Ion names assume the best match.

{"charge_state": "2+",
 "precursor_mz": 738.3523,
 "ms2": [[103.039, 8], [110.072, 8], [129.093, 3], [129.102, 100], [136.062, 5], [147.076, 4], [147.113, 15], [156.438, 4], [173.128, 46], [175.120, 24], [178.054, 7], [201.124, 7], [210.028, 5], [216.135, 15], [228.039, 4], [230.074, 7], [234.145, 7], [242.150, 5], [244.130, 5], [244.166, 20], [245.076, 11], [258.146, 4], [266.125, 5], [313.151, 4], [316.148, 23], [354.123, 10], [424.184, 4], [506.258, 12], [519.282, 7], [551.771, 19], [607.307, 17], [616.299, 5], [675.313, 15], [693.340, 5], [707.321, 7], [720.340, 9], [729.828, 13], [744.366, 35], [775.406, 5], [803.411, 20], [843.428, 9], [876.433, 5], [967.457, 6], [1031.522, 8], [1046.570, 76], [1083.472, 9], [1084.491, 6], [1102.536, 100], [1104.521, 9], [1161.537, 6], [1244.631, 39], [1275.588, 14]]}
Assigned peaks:
| m/z | ion |
|---|---|
| 129.102 | y1-H2O |
| 173.128 | a2 |
| 744.366 | y8 |
| 316.148 | b3 |
| 607.307 | y7 |
| 216.135 | y2-H2O |
| 147.113 | y1 |
| 1275.588 | y13 |
| 506.258 | y6 |
| 843.428 | y9 |
| 1031.522 | y11 |
| 110.072 | imm H |
| 234.145 | y2 |
| 201.124 | b2 |
| 1084.491 | b11 |
Candidate: SLDESTVHTGGASSK
How sure: 0.99
Mass error: +0.1 ppm | Matched intensity: 39% | Backbone bonds with an ion: 10 of 14 | Organism: Saccharomyces cerevisiae | Measured neutral mass: 1474.690 Da | Specificity: one end was not made by the enzyme

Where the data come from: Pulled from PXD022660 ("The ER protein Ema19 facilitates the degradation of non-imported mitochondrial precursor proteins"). Organisms in this study: Chlamydomonas reinhardtii and Saccharomyces cerevisiae. Recorded for this sample: material: cell lysate; medium: full medium with 2% glucose; extract: GFP-Trap co-immunoprecipitation, on-bead tryptic digest. Enzyme used for proteolysis: trypsin. Measured on Q Exactive HF. Charge deconvolution was applied to those fragments whose charge was readable.